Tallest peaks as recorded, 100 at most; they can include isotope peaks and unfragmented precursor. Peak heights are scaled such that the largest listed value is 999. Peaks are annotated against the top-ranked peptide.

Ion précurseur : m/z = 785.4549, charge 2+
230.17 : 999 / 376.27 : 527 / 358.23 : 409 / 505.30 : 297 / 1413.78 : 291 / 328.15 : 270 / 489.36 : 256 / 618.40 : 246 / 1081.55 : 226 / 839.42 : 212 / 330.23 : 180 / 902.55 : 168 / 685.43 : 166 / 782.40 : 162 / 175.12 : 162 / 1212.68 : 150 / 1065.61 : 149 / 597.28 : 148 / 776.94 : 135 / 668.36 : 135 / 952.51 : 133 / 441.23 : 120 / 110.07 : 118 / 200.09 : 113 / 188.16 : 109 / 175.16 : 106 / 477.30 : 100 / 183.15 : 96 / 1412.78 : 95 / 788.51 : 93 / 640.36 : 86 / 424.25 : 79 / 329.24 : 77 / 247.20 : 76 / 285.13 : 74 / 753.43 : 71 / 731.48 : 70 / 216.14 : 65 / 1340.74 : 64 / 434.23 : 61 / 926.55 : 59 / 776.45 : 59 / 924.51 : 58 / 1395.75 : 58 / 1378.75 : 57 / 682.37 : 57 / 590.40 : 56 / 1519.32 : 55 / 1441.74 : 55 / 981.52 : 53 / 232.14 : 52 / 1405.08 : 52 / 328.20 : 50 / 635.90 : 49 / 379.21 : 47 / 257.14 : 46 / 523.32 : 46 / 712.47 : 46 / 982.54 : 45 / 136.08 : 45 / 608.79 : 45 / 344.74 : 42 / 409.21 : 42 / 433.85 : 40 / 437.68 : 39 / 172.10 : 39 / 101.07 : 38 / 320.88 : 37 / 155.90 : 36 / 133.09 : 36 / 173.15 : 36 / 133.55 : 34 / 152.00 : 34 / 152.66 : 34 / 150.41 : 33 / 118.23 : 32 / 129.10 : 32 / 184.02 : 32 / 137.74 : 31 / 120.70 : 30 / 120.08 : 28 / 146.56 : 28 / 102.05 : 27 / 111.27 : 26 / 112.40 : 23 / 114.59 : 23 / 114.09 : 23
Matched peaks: {"376.27": "y1 +K[TMT6plex]", "489.36": "y2 +I", "618.40": "y3 +E", "731.48": "y4 +I", "788.51": "y5 +G", "902.55": "y6 +N", "1065.61": "y7 +Y", "1212.68": "y8 +F", "358.23": "b1 +[TMT6plex]-Q", "505.30": "b2 +F", "668.36": "b3 +Y", "782.40": "b4 +N", "839.42": "b5 +G", "952.51": "b6 +I", "1081.55": "b7 +E", "330.23": "a1", "477.30": "a2", "640.36": "a3", "924.51": "a6", "776.45": "prec-H2O^2", "776.94": "prec-NH3^2", "101.07": "immonium Q", "102.05": "immonium E", "120.08": "immonium F", "136.08": "immonium Y", "230.17": "tag ion"}
Rank 1: [TMT6plex]-QFYNGIEIK[TMT6plex] (0.99)
Molecular formula: C68[13C]8H118N14[15N]2O19
Error: -1.0 ppm
Cleavages seen: 8 of 8
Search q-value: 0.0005
Protein: Protein argonaute-1 (Ago1, Q8CJG1)
Taxon: Mus musculus
Observed mass: 1568.895 Da
Residues whose order the peaks leave open: none

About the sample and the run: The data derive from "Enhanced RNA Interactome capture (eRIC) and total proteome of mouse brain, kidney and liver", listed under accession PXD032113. Source species: Mus musculus. Experimental condition: strain: C57BL/6J; genotype: wild type. Cleavage enzyme: trypsin. Instrument for these spectra: Orbitrap Fusion Lumos.